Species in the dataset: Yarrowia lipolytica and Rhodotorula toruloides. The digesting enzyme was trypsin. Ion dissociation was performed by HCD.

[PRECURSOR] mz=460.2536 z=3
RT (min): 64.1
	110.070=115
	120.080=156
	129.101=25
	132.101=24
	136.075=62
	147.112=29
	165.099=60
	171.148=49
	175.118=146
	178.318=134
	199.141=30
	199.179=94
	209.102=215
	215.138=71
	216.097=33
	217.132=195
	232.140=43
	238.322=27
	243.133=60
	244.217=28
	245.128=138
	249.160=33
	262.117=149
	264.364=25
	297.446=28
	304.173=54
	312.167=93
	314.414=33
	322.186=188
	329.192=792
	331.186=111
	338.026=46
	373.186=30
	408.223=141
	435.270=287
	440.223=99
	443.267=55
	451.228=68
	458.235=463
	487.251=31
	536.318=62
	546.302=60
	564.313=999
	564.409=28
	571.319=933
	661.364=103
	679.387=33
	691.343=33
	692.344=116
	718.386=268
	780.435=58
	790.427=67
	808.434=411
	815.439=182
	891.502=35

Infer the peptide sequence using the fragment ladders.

With a charge of 3+, the precursor at m/z 460.2536 amounts to 1377.739 Da as a neutral molecule.

y ladder (C-terminus first), start = water + proton (19.018):
y1 175.118: +156.100 = R
y2 232.140: +57.022 = G
y3 329.192: +97.052 = P
y4 458.235: +129.043 = E
y5 571.319: +113.084 = L/I
y6 718.386: +147.067 = F
y7 815.439: +97.053 = P
Spacing between the final y ion and MH+: 563.31 = a stretch of undetermined residues

b series from the N-terminal end, starting value H+ (1.007):
b2 209.102: +208.095 = a gap consistent with A + H
b3 322.186: +113.084 = L/I
b4 435.270: +113.084 = L/I
b5 564.313: +129.043 = E
b6 661.364: +97.051 = P
b7 808.434: +147.070 = F

These singly charged ions give only part of the sequence: <208.095>LLEPFLEPGR. Leu and Ile weigh the same, so both are written L.

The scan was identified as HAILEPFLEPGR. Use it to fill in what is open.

HA accounts for the 208.095 gap (calc. 208.096).
Whole peptide: calculated 1377.740 Da, measured 1377.739.

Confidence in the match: firm
Peak assignments:
imm H	110.070
imm F	120.080
y3++	165.099
y1	175.118
b2	209.102
LE-CO internal	215.138
PF-CO internal	217.132
y2	232.140
LE internal	243.133
PF internal	245.128
b3-H2O	304.173
y3-NH3	312.167
b3	322.186
y3	329.192
b6++	331.186
y7++	408.223
b4	435.270
y4-H2O	440.223
y4	458.235
LEPF internal	487.251
a5	536.318
b5-H2O	546.302
b5	564.313
y5	571.319
b6	661.364
y6	718.386
a7	780.435
b7-H2O	790.427
b7	808.434
y7	815.439